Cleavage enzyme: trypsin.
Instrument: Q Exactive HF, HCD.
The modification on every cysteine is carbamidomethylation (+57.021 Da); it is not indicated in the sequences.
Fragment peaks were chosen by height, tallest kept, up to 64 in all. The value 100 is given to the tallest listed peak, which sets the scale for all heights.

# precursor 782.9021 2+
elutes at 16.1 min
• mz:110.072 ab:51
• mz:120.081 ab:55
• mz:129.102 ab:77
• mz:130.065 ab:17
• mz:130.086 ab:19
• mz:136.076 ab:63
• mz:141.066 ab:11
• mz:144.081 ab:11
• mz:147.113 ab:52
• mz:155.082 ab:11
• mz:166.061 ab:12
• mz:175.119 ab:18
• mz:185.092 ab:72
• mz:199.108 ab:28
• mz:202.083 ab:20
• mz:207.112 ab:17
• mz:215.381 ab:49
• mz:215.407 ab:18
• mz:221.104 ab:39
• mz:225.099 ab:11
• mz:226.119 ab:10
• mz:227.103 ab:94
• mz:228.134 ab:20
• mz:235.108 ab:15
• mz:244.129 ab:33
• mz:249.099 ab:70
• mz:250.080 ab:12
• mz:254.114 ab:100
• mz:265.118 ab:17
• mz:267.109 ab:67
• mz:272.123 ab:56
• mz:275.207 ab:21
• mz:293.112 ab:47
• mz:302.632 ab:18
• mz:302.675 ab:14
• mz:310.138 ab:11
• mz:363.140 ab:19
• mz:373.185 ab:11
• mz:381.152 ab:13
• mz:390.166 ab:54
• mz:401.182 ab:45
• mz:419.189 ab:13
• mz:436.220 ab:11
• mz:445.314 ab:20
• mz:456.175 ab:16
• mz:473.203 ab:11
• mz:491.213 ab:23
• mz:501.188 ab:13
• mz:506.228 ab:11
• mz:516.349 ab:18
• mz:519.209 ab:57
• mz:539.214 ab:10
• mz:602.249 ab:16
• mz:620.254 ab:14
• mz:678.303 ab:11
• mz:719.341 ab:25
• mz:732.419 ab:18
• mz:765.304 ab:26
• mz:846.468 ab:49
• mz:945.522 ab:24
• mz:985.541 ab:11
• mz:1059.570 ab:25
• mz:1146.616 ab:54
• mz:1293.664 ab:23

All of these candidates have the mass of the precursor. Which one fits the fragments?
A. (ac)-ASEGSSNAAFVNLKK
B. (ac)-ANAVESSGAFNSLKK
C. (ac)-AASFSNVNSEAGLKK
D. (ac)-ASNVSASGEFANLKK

C fits best.

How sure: near certain
Explained peaks: y1 +K = 147.11; y2 +K = 275.21; y4 +GL = 445.31; y5 +A = 516.35; y7 +SE = 732.42; y8 +N = 846.47; y9 +V = 945.52; y10 +N = 1059.57; y11 +S = 1146.62; y12 +F = 1293.66; b2 +(ac)-AA = 185.09; b3 +S = 272.12; b4 +F = 419.19; b5 +S = 506.23; b7 +NV = 719.34; y1-H2O = 129.10; y1-NH3 = 130.09; b3-H2O = 254.11; b4-H2O = 401.18; b6-H2O = 602.25; a3 = 244.13; imm F = 120.08